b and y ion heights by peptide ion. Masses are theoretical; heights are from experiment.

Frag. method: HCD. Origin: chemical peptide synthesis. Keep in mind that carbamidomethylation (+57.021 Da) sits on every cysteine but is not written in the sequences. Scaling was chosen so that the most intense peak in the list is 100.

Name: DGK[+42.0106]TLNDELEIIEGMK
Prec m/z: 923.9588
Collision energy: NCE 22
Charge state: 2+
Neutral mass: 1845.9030
|#|mass/charge|Relative|ion|
|:---|:---|:---|:---|
|1|147.113|14.0|y1|
|2|335.175|25.0|y3|
|3|343.161|100.0|b3|
|4|444.209|43.0|b4|
|5|464.217|42.0|y4|
|6|557.293|22.0|b5|
|7|577.301|51.0|y5|
|8|671.336|16.0|b6|
|9|690.385|25.0|y6|
|10|752.882|4.0|y13^2|
|11|786.363|12.0|b7|
|12|819.428|24.0|y7|
|13|837.935|32.0|y14^2|
|14|932.512|23.0|y8|
|15|1028.490|10.0|b9|
|16|1061.555|24.0|y9|
|17|1157.532|18.0|b10|
|18|1176.582|43.0|y10|
|19|1270.616|15.0|b11|
|20|1290.625|97.0|y11|
|21|1383.700|12.0|b12|
|22|1403.709|49.0|y12|
|23|1504.756|87.0|y13|
|24|1512.743|4.0|b13|

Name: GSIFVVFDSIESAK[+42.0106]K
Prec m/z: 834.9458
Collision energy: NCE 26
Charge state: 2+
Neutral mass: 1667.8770
|#|mass/charge|Relative|ion|
|:---|:---|:---|:---|
|1|147.113|7.0|y1|
|2|258.145|18.0|b3|
|3|317.218|10.0|y2|
|4|388.255|6.0|y3|
|5|405.213|28.0|b4|
|6|475.287|22.0|y4|
|7|504.282|30.0|b5|
|8|583.309|2.0|y10^2|
|9|603.350|13.0|b6|
|10|604.330|17.0|y5|
|11|706.377|3.0|y12^2|
|12|717.414|7.0|y6|
|13|750.419|3.0|b7|
|14|804.446|21.0|y7|
|15|865.445|2.0|b8|
|16|919.473|39.0|y8|
|17|952.477|2.0|b9|
|18|1066.542|97.0|y9|
|19|1165.610|100.0|y10|
|20|1194.604|1.0|b11|
|21|1264.678|34.0|y11|
|22|1411.747|13.0|y12|

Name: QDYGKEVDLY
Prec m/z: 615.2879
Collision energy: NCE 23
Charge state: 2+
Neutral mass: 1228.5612
|#|mass/charge|Relative|ion|
|:---|:---|:---|:---|
|1|182.081|100.0|y1|
|2|244.093|14.0|b2|
|3|295.165|26.0|y2|
|4|407.156|4.0|b3|
|5|410.192|6.0|y3|
|6|468.209|14.0|b8^2|
|7|493.745|4.0|y8^2|
|8|524.751|38.0|b9^2|
|9|592.273|4.0|b5|
|10|820.384|10.0|b7|
|11|823.420|18.0|y7|
|12|935.411|22.0|b8|
|13|986.483|20.0|y8|
|14|1048.495|32.0|b9|
|15|1101.510|8.0|y9|

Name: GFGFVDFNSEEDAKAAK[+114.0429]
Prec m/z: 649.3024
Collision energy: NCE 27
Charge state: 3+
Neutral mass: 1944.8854
|#|mass/charge|Relative|ion|
|:---|:---|:---|:---|
|1|205.097|100.0|b2|
|2|261.156|81.0|y1|
|3|262.119|97.0|b3|
|4|301.685|1.0|y5^2|
|5|332.193|32.0|y2|
|6|403.230|30.0|y3|
|7|409.187|33.0|b4|
|8|488.241|2.0|y8^2|
|9|508.255|16.0|b5|
|10|531.325|28.0|y4|
|11|531.757|10.0|y9^2|
|12|588.778|16.0|y10^2|
|13|602.362|35.0|y5|
|14|623.282|8.0|b6|
|15|662.312|33.0|y11^2|
|16|717.389|48.0|y6|
|17|719.826|42.0|y12^2|
|18|769.360|47.0|y13^2|
|19|770.351|10.0|b7|
|20|842.894|31.0|y14^2|
|21|843.376|24.0|b16^2|
|22|846.432|67.0|y7|
|23|871.405|50.0|y15^2|
|24|884.394|4.0|b8|
|25|971.426|2.0|b9|
|26|975.474|36.0|y8|
|27|1062.506|52.0|y9|
|28|1100.468|2.0|b10|
|29|1176.549|31.0|y10|
|30|1323.618|8.0|y11|
|31|1438.645|11.0|y12|

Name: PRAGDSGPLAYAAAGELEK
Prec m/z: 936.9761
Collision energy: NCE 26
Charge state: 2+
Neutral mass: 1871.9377
|#|mass/charge|Relative|ion|
|:---|:---|:---|:---|
|1|147.113|20.0|y1|
|2|254.161|11.0|b2|
|3|276.155|24.0|y2|
|4|389.239|36.0|y3|
|5|497.247|100.0|b5|
|6|518.282|8.0|y4|
|7|575.304|32.0|y5|
|8|578.791|19.0|b12^2|
|9|614.309|30.0|b13^2|
|10|641.300|10.0|b7|
|11|646.341|40.0|y6|
|12|649.828|9.0|b14^2|
|13|717.378|27.0|y7|
|14|742.860|31.0|b16^2|
|15|788.415|37.0|y8|
|16|799.402|23.0|b17^2|
|17|851.437|17.0|b9|
|18|863.923|55.0|b18^2|
|19|922.474|33.0|b10|
|20|951.478|19.0|y9|
|21|1085.537|27.0|b11|
|22|1156.575|41.0|b12|
|23|1227.612|37.0|b13|
|24|1232.652|7.0|y12|
|25|1289.674|11.0|y13|
|26|1298.649|29.0|b14|
|27|1376.706|59.0|y14|
|28|1484.713|33.0|b16|
|29|1597.797|17.0|b17|
|30|1726.839|18.0|b18|

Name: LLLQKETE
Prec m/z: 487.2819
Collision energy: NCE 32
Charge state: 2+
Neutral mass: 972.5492
|#|mass/charge|Relative|ion|
|:---|:---|:---|:---|
|1|148.060|22.0|y1|
|2|227.175|87.0|b2|
|3|249.108|13.0|y2|
|4|340.259|5.0|b3|
|5|374.198|11.0|y6^2|
|6|378.151|3.0|y3|
|7|430.740|3.0|y7^2|
|8|506.246|100.0|y4|
|9|634.304|46.0|y5|
|10|725.456|6.0|b6|
|11|747.388|93.0|y6|
|12|826.503|3.0|b7|
|13|860.472|22.0|y7|

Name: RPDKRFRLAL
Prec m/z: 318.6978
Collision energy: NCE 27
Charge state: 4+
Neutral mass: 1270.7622
|#|mass/charge|Relative|ion|
|:---|:---|:---|:---|
|1|132.102|15.0|y1|
|2|203.139|3.0|y2|
|3|254.161|5.0|b2|
|4|301.868|3.0|y7^3|
|5|319.523|23.0|b7^3|
|6|357.217|22.0|b8^3|
|7|369.188|100.0|b3|
|8|372.561|3.0|y9^3|
|9|380.896|53.0|b9^3|
|10|388.250|5.0|y6^2|
|11|452.298|15.0|y7^2|
|12|478.780|6.0|b7^2|
|13|509.811|15.0|y8^2|
|14|535.323|3.0|b8^2|
|15|558.338|2.0|y9^2|
|16|619.393|2.0|y5|

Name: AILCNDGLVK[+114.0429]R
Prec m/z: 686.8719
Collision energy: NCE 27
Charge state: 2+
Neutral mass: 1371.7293
|#|mass/charge|Relative|ion|
|:---|:---|:---|:---|
|1|175.119|25.0|y1|
|2|185.128|59.0|b2|
|3|298.213|18.0|b3|
|4|417.257|22.0|y2|
|5|458.243|8.0|b4|
|6|516.325|22.0|y3|
|7|538.269|51.0|y8^2|
|8|594.811|100.0|y9^2|
|9|801.458|31.0|y6|
|10|915.501|79.0|y7|
|11|1075.531|78.0|y8|
|12|1188.615|50.0|y9|

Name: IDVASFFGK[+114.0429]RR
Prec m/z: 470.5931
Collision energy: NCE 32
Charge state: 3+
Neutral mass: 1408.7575
|#|mass/charge|Relative|ion|
|:---|:---|:---|:---|
|1|175.119|4.0|y1|
|2|229.118|11.0|b2|
|3|328.187|2.0|b3|
|4|462.762|1.0|y6^2|
|5|506.278|14.0|y7^2|
|6|541.796|39.0|y8^2|
|7|591.331|74.0|y9^2|
|8|648.844|100.0|y10^2|